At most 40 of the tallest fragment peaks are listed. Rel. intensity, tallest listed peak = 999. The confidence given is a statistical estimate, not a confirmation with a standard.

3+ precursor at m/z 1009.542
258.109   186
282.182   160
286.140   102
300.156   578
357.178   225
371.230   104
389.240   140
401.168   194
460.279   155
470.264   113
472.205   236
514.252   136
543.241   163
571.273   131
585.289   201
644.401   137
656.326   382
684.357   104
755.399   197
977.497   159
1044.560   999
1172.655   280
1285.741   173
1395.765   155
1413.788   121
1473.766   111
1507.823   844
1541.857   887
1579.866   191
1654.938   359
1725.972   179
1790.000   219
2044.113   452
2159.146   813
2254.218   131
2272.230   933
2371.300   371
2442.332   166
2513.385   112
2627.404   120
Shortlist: {"LADVDAAVIN(+0.98)GNFAIGAQLKPSTDALALEK": "95%"}
Modifications: deamidation on N10
Matched intensity: 78%
Source protein: Lipoprotein (SRIMR7_33985, A0ABY3ZBL7)
Protein's organism: Streptomyces rimosus
Precursor neutral mass: 3025.604 Da
Marked peaks: int. DAA = 258.109, int. ADV = 286.140, b3+ = 300.156, int. VDAA = 357.178, y3-H2O+ = 371.230, y3+ = 389.240, int. ADVD = 401.168, y4+ = 460.279, int. PSTDA = 472.205, b5+ = 514.252, b6+ = 585.289, y6+ = 644.401, b7+ = 656.326, b8+ = 755.399, y10+ = 1044.560, y11+ = 1172.655, y12+ = 1285.741, y13+ = 1413.788, y15+ = 1541.857, y16+ = 1654.938, y17+ = 1725.972, y20+ = 2044.113, y21+ = 2159.146, y22-H2O+ = 2254.218, y22+ = 2272.230, y23+ = 2371.300, y24+ = 2442.332, y25+ = 2513.385

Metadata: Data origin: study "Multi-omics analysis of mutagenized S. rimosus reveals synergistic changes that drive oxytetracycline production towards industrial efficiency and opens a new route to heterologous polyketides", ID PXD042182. Species of origin: Streptomyces rimosus subsp. rimosus. Sample conditions: material: cells. Proteolysis was carried out with trypsin. Spectra were acquired on Q Exactive HF. These are deconvoluted peaks, so an ion of higher charge, the precursor included, can appear at its 1+ m/z.